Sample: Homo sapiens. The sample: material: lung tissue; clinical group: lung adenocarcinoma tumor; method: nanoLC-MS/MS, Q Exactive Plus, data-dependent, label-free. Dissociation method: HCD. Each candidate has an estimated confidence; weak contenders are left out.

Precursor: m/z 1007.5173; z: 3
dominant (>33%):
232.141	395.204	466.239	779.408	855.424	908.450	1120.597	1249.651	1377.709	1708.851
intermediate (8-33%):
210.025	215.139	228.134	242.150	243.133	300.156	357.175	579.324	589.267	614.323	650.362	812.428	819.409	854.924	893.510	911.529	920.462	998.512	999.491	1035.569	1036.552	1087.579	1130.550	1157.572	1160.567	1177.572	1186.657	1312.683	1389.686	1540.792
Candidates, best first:
  TTNPSLILAAAQMPAYQELVEEAIAYGR (prob. 0.99)
Elemental formula: C134H214N34O43S
Theoretical neutral mass: 3019.5325 Da
Error: -0.8 ppm
Explained intensity: 70%
Protein match: Transaldolase (TALDO1, P37837)
Measured neutral mass: 3019.530 Da
Fragment matches: 232.141 = y2, 395.204 = y3, 466.239 = y4, 579.324 = y5, 650.362 = y6, 779.408 = y7, 908.450 = y8, 1120.597 = y10, 1249.651 = y11, 1377.709 = y12, 1540.792 = y13, 1708.851 = y15, 854.924 = y15^2+, 920.462 = y16^2+, 614.323 = b6, 911.529 = b9, 1312.683 = b13, 893.510 = b9-H2O, 1035.569 = b11-H2O, 1036.552 = b11-NH3, 215.139 = int. EL-CO, 243.133 = int. EL